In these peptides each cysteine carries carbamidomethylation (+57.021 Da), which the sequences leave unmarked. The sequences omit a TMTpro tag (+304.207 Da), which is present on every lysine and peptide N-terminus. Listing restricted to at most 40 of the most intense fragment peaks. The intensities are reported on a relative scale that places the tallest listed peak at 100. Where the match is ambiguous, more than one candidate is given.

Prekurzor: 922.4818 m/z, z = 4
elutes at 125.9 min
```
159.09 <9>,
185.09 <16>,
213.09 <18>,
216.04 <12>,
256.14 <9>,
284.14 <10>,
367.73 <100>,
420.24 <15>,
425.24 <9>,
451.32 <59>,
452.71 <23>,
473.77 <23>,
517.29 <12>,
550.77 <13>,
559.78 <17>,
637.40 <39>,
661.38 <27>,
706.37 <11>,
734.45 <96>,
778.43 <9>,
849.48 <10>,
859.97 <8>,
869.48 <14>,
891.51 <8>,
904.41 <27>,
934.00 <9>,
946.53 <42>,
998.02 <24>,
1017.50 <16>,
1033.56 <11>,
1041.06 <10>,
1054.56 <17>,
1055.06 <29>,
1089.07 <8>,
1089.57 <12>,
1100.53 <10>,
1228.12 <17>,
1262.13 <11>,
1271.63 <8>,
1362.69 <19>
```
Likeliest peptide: DLQY[Phospho]ITVSKEELSSGDSLSPDPWK
Confidence: confident, 99%
Modifications: phosphorylation on Y4
Chemical formula: C143[13C]21H260N31[15N]6O55P
Theoretical neutral mass: 3685.8950 Da
Precursor mass error: +0.8 ppm
Matched intensity: 85%
Cleavages seen: 12 of 23
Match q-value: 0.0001
Source protein: Afadin (AFDN, P55196)
Peak identities:
159.09  W immonium
185.09  int(SP)
213.09  int(PD)
216.04  Y(ph) immonium
256.14  int(PW-CO)
284.14  int(PW)
367.73  y3^2
420.24  b1
425.24  y4^2
451.32  y1
473.77  y5^2
517.29  y6^2
637.40  y2
661.38  b3
734.45  y3
778.43  int(SKEE)
849.48  y4
859.97  b9-H2O^2
904.41  b4
946.53  y5
998.02  b11^2
1017.50  b5
1033.56  y6
1054.56  b12^2
1055.06  b12^2+i
1089.07  b13-H2O^2
1089.57  b13-NH3^2
1100.53  b6-H2O
1262.13  b17-H2O^2
1362.69  b19-NH3^2

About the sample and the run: Species sampled: Homo sapiens. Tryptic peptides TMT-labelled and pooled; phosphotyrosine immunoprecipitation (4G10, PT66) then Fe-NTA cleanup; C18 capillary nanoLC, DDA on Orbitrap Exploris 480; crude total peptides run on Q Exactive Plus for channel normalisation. Recorded for this sample: strain: Panc 04.03; material: pancreatic cancer cells. Protein cleavage by trypsin. Fragmentation: HCD; instrument: Orbitrap Exploris 480.